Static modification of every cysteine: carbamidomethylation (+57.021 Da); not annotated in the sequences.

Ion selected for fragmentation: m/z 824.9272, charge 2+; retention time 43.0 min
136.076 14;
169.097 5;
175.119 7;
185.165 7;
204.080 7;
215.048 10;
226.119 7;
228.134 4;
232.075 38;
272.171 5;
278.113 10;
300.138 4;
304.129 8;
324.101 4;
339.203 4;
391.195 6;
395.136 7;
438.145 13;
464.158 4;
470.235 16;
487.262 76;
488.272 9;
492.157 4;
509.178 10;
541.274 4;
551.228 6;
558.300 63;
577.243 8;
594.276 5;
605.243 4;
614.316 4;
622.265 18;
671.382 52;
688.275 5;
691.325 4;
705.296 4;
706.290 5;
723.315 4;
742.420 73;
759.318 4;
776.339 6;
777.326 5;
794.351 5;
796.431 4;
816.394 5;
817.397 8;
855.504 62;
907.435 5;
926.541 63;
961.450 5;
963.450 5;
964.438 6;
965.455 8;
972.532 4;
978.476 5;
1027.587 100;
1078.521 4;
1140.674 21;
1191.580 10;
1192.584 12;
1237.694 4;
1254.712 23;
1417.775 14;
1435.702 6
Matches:
1. ACYNLTALALAPQSR - 99%
Modifications: only the fixed ones
Calculated monoisotopic mass: 1647.8403 Da
Cleavages seen: 11 of 14
Fragment assignments: 136.076 imm Y; 169.097 internal AP; 175.119 y_1; 204.080 a_2; 226.119 internal PQ; 228.134 internal NL; 232.075 b_2; 278.113 internal YN; 324.101 internal CY; 391.195 internal YNL; 395.136 b_3; 438.145 internal CYN; 470.235 y_4-NH3; 487.262 y_4; 492.157 b_4-NH3; 509.178 b_4; 541.274 y_5-NH3; 551.228 internal CYNL; 558.300 y_5; 605.243 b_5-NH3; 622.265 b_5; 671.382 y_6; 705.296 b_6-H2O; 706.290 b_6-NH3; 723.315 b_6; 742.420 y_7; 776.339 b_7-H2O; 777.326 b_7-NH3; 794.351 b_7; 855.504 y_8; 907.435 b_8; 926.541 y_9; 961.450 b_9-NH3; 978.476 b_9; 1027.587 y_10; 1140.674 y_11; 1237.694 y_12-NH3; 1254.712 y_12; 1417.775 y_13

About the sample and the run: Sample details: run type: standard. Which fragmentation method? HCD. Origin: chemical peptide synthesis.